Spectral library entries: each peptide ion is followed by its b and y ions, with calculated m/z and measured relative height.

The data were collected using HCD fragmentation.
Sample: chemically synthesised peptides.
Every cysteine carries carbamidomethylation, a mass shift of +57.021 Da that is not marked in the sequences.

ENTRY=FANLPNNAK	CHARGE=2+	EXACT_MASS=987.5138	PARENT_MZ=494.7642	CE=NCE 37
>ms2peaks
147.113(49) y1
218.150(55) y2
219.113(457) b2
272.148(27) y5(2+)
328.690(6) y6(2+)
332.193(192) y3
333.156(332) b3
421.230(2) y8(2+)
446.236(136) y4
446.240(136) b4
543.289(1000) y5
543.293(1000) b5
656.373(98) y6
770.416(91) y7
841.453(56) y8

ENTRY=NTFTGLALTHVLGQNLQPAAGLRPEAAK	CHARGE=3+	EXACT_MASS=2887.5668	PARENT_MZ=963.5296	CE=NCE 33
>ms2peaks
147.113(78) y1
216.098(125) b2
218.150(24) y2
258.145(23) y5(2+)
289.187(27) y3
363.166(29) b3
464.214(44) b4
515.282(80) y5
521.235(23) b5
540.812(296) y11(2+)
604.841(28) y12(2+)
634.320(20) b6
671.383(32) y6
705.357(52) b7
784.415(38) b15(2+)
818.441(22) b8
840.957(33) b16(2+)
841.489(151) y8
867.487(28) y17(2+)
912.526(120) y9
983.563(80) y10
985.550(48) y19(2+)
1036.074(38) y20(2+)
1080.616(1000) y11
1092.616(35) y21(2+)
1155.616(55) b11
1184.677(45) y23(2+)
1208.675(119) y12
1213.187(57) y24(2+)
1263.711(41) y25(2+)
1268.700(73) b12
1435.802(34) y14
1620.882(41) y16
1733.966(35) y17

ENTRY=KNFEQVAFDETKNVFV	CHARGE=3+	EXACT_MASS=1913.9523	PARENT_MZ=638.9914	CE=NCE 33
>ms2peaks
118.086(1000) y1
243.145(90) b2
265.155(911) y2
324.161(215) b5(2+)
373.695(111) b6(2+)
390.214(114) b3
409.214(93) b7(2+)
519.256(178) b4
540.261(35) b9(2+)
606.361(142) y5
647.315(685) b5
707.409(134) y6
719.354(138) b12(2+)
746.383(791) b6
776.376(883) b13(2+)
817.420(669) b7
825.910(433) b14(2+)
836.451(126) y7
899.444(77) b15(2+)
951.478(98) y8
964.489(163) b8
1079.516(94) b9
1098.547(120) y9
1208.558(96) b10
1309.606(114) b11

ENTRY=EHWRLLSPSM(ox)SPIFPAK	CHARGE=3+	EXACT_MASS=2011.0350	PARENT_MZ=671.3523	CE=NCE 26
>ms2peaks
147.113(1000) y1
227.098(129) b3(2+)
267.109(224) b2
315.203(704) y3
336.708(141) y6(2+)
418.232(284) b6(2+)
461.748(270) b7(2+)
462.271(199) y4
545.784(673) y10(2+)
589.300(306) y11(2+)
609.289(174) b4
627.308(575) b10(2+)
672.408(393) y6
759.440(251) y7
775.893(337) b13(2+)
780.434(220) y14(2+)
835.457(158) b6
873.474(564) y15(2+)
906.475(291) y8
922.489(378) b7
1090.560(236) y10
1177.592(156) y11

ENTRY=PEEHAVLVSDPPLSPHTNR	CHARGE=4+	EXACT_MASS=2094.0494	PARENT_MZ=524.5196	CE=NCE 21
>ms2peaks
227.103(5) b2
282.624(25) b5(2+)
312.664(24) y5(2+)
332.158(134) b6(2+)
340.186(124) y9(3+)
356.180(11) y6(2+)
378.528(9) y10(3+)
388.701(262) b7(2+)
390.210(7) y3
407.539(17) y11(3+)
438.235(151) b8(2+)
440.562(45) y12(3+)
461.249(44) y8(2+)
478.256(39) y13(3+)
481.751(62) b9(2+)
493.204(15) b4
509.775(1000) y9(2+)
511.279(17) y14(3+)
527.268(8) y4
534.958(7) y15(3+)
539.264(280) b10(2+)
564.241(40) b5
567.289(106) y10(2+)
587.791(16) b11(2+)
610.805(267) y11(2+)
624.321(41) y5
660.339(134) y12(2+)
663.310(91) b6
711.353(16) y6
716.881(64) y13(2+)
776.394(99) b7
875.462(22) b8
921.490(9) y8
1018.543(8) y9
1077.521(15) b10

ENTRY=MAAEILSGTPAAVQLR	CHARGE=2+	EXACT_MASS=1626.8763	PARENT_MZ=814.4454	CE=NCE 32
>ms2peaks
175.119(130) y1
203.085(233) b2
274.122(358) b3
288.203(41) y2
403.165(604) b4
416.262(114) y3
428.256(5) y8(2+)
500.283(15) y10(2+)
515.330(67) y4
516.249(237) b5
586.367(44) y5
629.333(44) b6
657.404(26) y6
754.457(763) y7
773.386(14) b8
855.505(165) y8
874.434(11) b9
912.526(614) y9
999.558(1000) y10
1112.642(776) y11
1225.726(196) y12
1354.769(39) y13
1425.806(17) y14

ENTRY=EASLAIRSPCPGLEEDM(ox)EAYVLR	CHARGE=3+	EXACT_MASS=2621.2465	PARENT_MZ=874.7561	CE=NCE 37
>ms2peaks
175.119(1000) y1
201.087(343) b2
288.119(349) b3
288.203(396) y2
387.271(321) y3
472.240(174) b5
550.335(497) y4
621.372(657) y5
741.425(185) b7
750.414(329) y6
897.450(231) y7
1085.541(409) b10
1141.519(179) y9
1211.591(188) y21(2+)
1239.615(187) b12
1270.562(243) y10

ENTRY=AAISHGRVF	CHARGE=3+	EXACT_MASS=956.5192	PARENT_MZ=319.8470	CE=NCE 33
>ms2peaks
143.081(92) b2
166.086(103) y1
265.155(53) y2
269.143(37) b6(2+)
308.172(722) y5(2+)
351.688(282) y6(2+)
421.256(42) y3
478.277(1000) y4
615.336(399) y5
702.368(833) y6

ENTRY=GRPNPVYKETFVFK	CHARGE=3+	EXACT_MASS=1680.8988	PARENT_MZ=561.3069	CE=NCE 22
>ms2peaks
147.113(570) y1
197.128(42) y3(2+)
214.130(127) b2
261.643(966) b5(2+)
294.181(559) y2
311.177(541) b6(2+)
311.183(541) b3
385.708(49) y6(2+)
392.709(204) b7(2+)
425.226(713) b4
449.755(327) y7(2+)
456.756(75) b8(2+)
521.277(408) b9(2+)
531.287(736) y8(2+)
540.318(96) y4
571.801(208) b10(2+)
580.821(48) y9(2+)
621.347(928) b6
629.348(88) y10(2+)
641.366(271) y5
645.336(212) b11(2+)
686.369(102) y11(2+)
694.870(796) b12(2+)
734.895(272) y12(2+)
768.404(781) b13(2+)
770.408(568) y6
784.410(636) b7
898.503(462) y7
912.505(91) b8
1061.567(1000) y8

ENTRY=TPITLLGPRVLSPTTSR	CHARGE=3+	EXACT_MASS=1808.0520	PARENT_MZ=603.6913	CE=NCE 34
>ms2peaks
175.119(40) y1
199.108(98) b2
262.151(5) y2
281.153(12) y5(2+)
312.192(76) b3
363.199(5) y3
413.239(24) b4
526.324(11) b5
557.322(46) y10(2+)
561.299(29) y5
585.833(254) y11(2+)
639.408(5) b6
642.375(251) y12(2+)
648.331(39) y6
698.917(243) y13(2+)
749.441(1000) y14(2+)
761.415(28) y7
805.983(513) y15(2+)
854.509(105) y16(2+)
860.484(20) y8